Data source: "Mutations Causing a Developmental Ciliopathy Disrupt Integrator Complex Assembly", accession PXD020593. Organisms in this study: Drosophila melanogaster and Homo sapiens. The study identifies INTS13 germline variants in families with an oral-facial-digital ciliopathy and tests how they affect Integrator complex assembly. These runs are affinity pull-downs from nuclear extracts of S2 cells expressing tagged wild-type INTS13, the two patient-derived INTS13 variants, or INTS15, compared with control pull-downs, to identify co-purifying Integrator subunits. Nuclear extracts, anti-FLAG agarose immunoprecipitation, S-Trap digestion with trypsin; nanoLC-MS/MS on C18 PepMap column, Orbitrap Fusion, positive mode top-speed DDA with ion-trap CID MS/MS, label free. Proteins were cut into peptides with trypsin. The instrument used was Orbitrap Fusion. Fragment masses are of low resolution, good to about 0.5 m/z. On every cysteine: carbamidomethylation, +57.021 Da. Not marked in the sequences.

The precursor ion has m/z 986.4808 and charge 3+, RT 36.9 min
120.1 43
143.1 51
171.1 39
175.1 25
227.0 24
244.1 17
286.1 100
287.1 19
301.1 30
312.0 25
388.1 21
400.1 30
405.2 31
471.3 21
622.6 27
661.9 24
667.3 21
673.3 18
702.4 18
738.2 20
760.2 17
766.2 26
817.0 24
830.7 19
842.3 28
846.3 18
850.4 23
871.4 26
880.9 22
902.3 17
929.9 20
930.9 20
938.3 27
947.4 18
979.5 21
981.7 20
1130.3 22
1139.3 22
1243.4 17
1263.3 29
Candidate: GLDFPAVNWVVQLDCPEDVSQYIHR
P(correct): 99%
Modifications: only the fixed ones
Chemical formula: C133H197N35O40S
Explained intensity: 54%
Bond coverage: 12 of 24
Protein match: ATP-dependent RNA helicase (cg5800, Q9VX34)
Location: 397-421
Species: Drosophila melanogaster
Measured neutral mass: 2956.421 Da
Matched peaks: immonium F = 120.1; a2 = 143.1; b2 = 171.1; y1 = 175.1; b3 = 286.1; b6(2+) = 301.1; y2 = 312.0; a4 = 405.2; y10(2+) = 622.6; y11(2+) = 702.4; y12(2+) = 760.2; y14-18(2+) = 871.4; y14(2+) = 880.9; y7 = 902.3; y15(2+) or y23(3+) = 929.9; y16(2+) = 979.5; y10 = 1243.4; y21(2+) = 1263.3